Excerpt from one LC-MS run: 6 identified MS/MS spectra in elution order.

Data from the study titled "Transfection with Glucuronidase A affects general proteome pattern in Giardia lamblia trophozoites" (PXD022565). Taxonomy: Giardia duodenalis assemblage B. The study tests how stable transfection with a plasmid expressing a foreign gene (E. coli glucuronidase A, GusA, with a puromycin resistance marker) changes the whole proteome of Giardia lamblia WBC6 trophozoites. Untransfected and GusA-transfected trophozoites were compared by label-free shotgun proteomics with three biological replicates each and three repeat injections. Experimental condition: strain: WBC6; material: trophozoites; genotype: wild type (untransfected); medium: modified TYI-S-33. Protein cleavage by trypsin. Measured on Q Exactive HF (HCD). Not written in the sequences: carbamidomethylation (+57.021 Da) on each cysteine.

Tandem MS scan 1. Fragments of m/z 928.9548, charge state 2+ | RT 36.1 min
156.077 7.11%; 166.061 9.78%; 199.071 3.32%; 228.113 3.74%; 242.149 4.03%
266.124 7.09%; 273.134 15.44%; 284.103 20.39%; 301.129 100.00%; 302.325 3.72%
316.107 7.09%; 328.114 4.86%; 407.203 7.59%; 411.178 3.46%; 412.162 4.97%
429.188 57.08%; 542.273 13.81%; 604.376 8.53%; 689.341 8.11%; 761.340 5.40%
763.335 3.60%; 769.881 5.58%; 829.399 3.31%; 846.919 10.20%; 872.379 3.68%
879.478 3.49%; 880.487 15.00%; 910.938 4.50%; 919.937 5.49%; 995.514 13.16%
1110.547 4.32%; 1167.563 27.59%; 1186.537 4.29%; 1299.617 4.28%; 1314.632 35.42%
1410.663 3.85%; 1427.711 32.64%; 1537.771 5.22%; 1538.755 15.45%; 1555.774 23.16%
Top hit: YHQLFGDDFESTLRK picked at isotope +1
Probability correct: 99%
Molecular formula: C84H122N22O26 | Share of listed intensity explained: 80% | Cleavages seen: 9 of 14 | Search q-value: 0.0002
What each peak is: 604.376: y5 | 880.487: y7 | 995.514: y8 | 1110.547: y9 | 1167.563: y10 | 1314.632: y11 | 1427.711: y12 | 1555.774: y13 | 846.919: y14 2+ | 301.129: b2 | 429.188: b3 | 542.273: b4 | 689.341: b5 | 1537.771: y13-H2O | 1538.755: y13-NH3 | 769.881: y13-NH3 2+ | 411.178: b3-H2O | 412.162: b3-NH3 | 273.134: a2 | 919.937: prec-NH3 2+ | 242.149: internal QL | 266.124: internal HQ

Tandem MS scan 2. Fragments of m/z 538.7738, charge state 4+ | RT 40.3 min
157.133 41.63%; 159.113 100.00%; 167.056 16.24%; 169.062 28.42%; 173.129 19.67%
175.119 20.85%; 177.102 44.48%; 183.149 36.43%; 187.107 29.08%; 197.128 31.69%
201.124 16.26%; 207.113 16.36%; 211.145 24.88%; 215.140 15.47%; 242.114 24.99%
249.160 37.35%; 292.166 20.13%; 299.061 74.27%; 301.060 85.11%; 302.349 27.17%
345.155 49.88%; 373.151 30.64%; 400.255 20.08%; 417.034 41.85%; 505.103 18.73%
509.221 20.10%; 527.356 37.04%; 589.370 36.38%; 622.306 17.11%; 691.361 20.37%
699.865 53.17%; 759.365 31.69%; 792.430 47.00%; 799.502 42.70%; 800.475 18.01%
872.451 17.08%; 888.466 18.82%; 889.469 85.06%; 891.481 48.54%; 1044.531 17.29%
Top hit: EGGFAYKPGSLTALHICAMK picked at isotope +1
Probability correct: 90%
Molecular formula: C96H151N25O27S2 | Share of listed intensity explained: 16% | Cleavages seen: 6 of 19 | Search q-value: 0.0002
What each peak is: 509.221: y4 | 622.306: y5 | 759.365: y6 | 872.451: y7 | 1044.531: y9 | 699.865: y13 2+ | 169.062: b2-H2O | 373.151: b4-H2O

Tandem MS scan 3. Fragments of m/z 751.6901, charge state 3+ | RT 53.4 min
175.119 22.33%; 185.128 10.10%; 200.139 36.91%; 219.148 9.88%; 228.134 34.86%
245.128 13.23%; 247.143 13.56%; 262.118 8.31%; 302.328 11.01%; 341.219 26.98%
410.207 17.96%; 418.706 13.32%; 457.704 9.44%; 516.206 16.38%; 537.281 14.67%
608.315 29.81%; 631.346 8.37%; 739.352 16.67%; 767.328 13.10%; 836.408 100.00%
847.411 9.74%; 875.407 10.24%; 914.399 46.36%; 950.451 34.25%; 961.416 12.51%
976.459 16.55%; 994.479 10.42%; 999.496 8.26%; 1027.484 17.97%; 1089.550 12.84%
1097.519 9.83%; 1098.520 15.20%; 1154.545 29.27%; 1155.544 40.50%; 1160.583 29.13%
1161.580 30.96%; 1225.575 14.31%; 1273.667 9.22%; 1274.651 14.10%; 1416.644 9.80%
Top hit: DERDPPGFLAGFNPMASFQR picked at isotope +1
Probability correct: 99%
Molecular formula: C100H146N28O30S | Share of listed intensity explained: 59% | Cleavages seen: 12 of 19 | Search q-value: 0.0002
What each peak is: 175.119: y1 | 537.281: y4 | 608.315: y5 | 739.352: y6 | 836.408: y7 | 418.706: y7 2+ | 950.451: y8 | 1097.519: y9 | 1154.545: y10 | 1225.575: y11 | 516.206: b4 | 767.328: b7 | 914.399: b8 | 457.704: b8 2+ | 1027.484: b9 | 1098.520: b10 | 1155.544: b11 | 1416.644: b13 | 999.496: a9 | 185.128: internal LA | 262.118: internal FN

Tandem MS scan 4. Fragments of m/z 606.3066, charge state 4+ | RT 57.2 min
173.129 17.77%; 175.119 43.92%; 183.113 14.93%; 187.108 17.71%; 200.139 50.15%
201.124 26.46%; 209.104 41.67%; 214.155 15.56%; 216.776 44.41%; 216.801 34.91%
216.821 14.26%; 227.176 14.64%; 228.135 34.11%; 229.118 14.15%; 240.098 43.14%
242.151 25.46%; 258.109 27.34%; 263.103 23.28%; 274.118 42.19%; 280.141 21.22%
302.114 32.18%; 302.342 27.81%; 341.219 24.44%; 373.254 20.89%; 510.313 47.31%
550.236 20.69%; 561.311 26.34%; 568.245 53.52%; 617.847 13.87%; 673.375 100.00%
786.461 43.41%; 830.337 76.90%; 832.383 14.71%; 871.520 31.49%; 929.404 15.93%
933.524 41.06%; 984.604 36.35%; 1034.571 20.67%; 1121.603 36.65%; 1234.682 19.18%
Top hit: AHASSNFDVEQLSTFIYHVVR picked at isotope +2
Probability correct: 99%
Molecular formula: C109H162N30O33 | Share of listed intensity explained: 67% | Cleavages seen: 14 of 20 | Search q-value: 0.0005
What each peak is: 175.119: y1 | 373.254: y3 | 510.313: y4 | 673.375: y5 | 786.461: y6 | 933.524: y7 | 1034.571: y8 | 1121.603: y9 | 561.311: y9 2+ | 1234.682: y10 | 617.847: y10 2+ | 209.104: b2 | 280.141: b3 | 568.245: b6 | 830.337: b8 | 929.404: b9 | 550.236: b6-H2O | 173.129: internal LS-CO | 183.113: internal LS-H2O | 201.124: internal LS | 214.155: internal QL-CO | 229.118: internal VE | 240.098: internal EQ-H2O | 242.151: internal QL | 258.109: internal EQ | 263.103: internal FD

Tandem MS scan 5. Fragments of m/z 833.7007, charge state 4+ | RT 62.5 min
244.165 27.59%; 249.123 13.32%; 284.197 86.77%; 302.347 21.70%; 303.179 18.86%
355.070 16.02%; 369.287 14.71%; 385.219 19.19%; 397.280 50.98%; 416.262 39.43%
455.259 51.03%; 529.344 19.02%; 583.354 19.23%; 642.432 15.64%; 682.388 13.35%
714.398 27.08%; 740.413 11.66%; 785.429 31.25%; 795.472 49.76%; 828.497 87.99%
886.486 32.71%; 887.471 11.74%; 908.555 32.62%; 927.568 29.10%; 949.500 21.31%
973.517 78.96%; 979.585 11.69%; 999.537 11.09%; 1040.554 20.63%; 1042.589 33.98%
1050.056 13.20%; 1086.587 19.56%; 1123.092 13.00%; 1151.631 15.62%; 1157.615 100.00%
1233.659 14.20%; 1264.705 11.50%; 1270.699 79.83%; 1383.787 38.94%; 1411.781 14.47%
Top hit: LRDPLSLIAGDLFKDNEVTFLSTAMKPNPK picked at isotope +1
Probability correct: 99%
Molecular formula: C150H244N38O45S | Share of listed intensity explained: 47% | Cleavages seen: 18 of 29 | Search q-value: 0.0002
What each peak is: 244.165: y2 | 455.259: y4 | 583.354: y5 | 714.398: y6 | 785.429: y7 | 886.486: y8 | 973.517: y9 | 1086.587: y10 | 1233.659: y11 | 385.219: b3 | 682.388: b6 | 795.472: b7 | 908.555: b8 | 979.585: b9 | 1151.631: b11 | 1264.705: b12 | 1411.781: b13 | 949.500: b17 2+ | 1123.092: b20 2+ | 1040.554: b19-H2O 2+ | 1383.787: a13 | 249.123: internal TF

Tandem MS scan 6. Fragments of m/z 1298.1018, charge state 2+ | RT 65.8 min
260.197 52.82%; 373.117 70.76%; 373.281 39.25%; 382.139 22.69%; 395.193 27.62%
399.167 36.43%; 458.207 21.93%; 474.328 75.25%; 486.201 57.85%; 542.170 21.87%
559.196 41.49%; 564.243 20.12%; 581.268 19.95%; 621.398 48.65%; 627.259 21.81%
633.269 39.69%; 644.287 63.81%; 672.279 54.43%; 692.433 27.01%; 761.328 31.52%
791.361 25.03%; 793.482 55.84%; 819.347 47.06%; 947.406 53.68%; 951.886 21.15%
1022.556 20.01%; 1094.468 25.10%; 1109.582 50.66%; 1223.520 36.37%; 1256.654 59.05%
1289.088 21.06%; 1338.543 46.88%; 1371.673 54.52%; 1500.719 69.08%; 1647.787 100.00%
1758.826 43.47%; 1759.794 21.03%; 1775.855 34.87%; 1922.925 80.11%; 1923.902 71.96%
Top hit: WPDCIFQFEDFSNDTAFTLLK picked at isotope +1
Probability correct: 98%
Molecular formula: C121H168N26O36S | Share of listed intensity explained: 83% | Cleavages seen: 16 of 20 | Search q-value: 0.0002
What each peak is: 260.197: y2 | 373.281: y3 | 474.328: y4 | 621.398: y5 | 692.433: y6 | 793.482: y7 | 1022.556: y9 | 1109.582: y10 | 1256.654: y11 | 1371.673: y12 | 1500.719: y13 | 1647.787: y14 | 1775.855: y15 | 1922.925: y16 | 399.167: b3 | 559.196: b4 | 672.279: b5 | 819.347: b6 | 947.406: b7 | 1094.468: b8 | 1223.520: b9 | 1338.543: b10 | 1758.826: y15-NH3 | 644.287: a5 | 1289.088: prec-NH3 2+ | 373.117: internal PDC | 486.201: internal PDCI | 633.269: internal PDCIF | 761.328: internal PDCIFQ